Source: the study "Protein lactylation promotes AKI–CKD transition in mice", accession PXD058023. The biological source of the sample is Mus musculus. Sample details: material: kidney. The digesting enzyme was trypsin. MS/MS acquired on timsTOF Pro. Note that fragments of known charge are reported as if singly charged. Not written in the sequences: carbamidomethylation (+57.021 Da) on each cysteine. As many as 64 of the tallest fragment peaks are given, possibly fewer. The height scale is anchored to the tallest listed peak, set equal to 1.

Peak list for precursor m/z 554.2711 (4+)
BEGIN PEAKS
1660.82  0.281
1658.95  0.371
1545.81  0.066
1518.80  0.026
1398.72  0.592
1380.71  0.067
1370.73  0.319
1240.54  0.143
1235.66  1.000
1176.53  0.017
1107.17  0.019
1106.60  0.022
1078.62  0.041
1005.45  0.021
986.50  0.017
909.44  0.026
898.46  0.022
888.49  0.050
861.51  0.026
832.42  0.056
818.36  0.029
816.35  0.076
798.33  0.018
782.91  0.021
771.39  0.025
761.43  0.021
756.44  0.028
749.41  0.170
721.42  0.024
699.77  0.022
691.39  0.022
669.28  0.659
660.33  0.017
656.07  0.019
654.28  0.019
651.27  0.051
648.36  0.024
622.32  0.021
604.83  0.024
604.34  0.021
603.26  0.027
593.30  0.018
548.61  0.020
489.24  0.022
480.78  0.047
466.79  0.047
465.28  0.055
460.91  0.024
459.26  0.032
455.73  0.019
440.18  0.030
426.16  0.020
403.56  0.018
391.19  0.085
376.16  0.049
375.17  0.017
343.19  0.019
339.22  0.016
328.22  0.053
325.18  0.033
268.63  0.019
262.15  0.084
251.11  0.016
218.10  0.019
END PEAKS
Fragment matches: 262.15: y2, 391.19: y3, 669.28: y5, 816.35: y6, 328.22: b2, 465.28: b3, 749.41: b5, 1106.60: b8, 1235.66: b9, 1398.72: b10, 1660.82: b12, 268.63: y4-H2O++, 651.27: y5-H2O, 798.33: y6-H2O, 1380.71: b10-H2O, 721.42: a5, 1078.62: a8, 1370.73: a10, 426.16: YFD internal, 440.18: FEY internal
Leading candidate: LK[+86.0368]HFHPLFEYFDYESR, 0.90
PTMs: hydroxyisobutyrylation on K2 | Theoretical neutral mass: 2213.0582 Da | Error: -1.3 ppm | Matched intensity: 69% | Cleavages seen: 10 of 15 | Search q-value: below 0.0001 | Protein: Vacuolar protein sorting-associated protein 35 (Vps35, Q9EQH3) | Protein positions: 418-433 | Protein's organism: Mus musculus | Precursor neutral mass: 2213.055 Da | Order not fixed by the main ion series: L1-K2, F4-H5, P6-F8, S15-R16